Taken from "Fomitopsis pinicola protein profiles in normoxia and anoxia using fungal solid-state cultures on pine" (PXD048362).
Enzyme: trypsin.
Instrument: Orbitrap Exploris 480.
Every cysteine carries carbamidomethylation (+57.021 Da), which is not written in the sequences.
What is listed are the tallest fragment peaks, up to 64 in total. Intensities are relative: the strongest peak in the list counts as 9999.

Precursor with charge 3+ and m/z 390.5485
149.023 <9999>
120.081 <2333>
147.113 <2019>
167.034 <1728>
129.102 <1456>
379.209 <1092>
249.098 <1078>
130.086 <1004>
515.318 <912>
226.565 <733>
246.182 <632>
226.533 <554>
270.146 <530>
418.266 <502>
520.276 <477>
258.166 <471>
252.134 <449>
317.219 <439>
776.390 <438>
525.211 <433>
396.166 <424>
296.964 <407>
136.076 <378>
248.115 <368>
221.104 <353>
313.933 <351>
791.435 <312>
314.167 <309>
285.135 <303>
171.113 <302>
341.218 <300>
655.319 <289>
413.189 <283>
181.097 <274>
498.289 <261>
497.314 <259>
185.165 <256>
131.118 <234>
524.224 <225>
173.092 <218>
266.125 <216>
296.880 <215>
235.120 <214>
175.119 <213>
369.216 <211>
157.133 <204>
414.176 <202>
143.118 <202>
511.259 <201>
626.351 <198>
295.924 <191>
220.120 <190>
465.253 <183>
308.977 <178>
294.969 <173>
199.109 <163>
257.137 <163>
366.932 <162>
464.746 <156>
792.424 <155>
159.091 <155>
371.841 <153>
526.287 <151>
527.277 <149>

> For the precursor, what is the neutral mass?
1168.624 Da = 3 × (m/z − 1.00728).

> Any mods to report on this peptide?
None.

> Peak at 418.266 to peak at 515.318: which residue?
Taking the difference yields 97.052, in agreement with proline (P), residue mass 97.053.

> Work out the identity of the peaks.
immonium F 120.081 | y1-18 129.102 | y1-17 130.086 | y1 147.113 | y2 246.182 | int PTA-18 252.134 | y5^2+ 258.166 | int PTA 270.146 | y3 317.219 | int PTAV 369.216 | b3 379.209 | int HFE-18 396.166 | int HFE 414.176 | y4 418.266 | y8^2+ 464.746 | y5-17 498.289 | y5 515.318 | y6-18 626.351 | b5 655.319 | y7 791.435

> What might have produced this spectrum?
LQHFEPTAVK (prob. 99%)

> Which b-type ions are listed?
b3 and b5.

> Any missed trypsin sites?
No site was missed.

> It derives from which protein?
Pyruvate decarboxylase (FOMPIDRAFT_1025354, S8DTF3, Fomitopsis schrenkii), residues 357 to 366.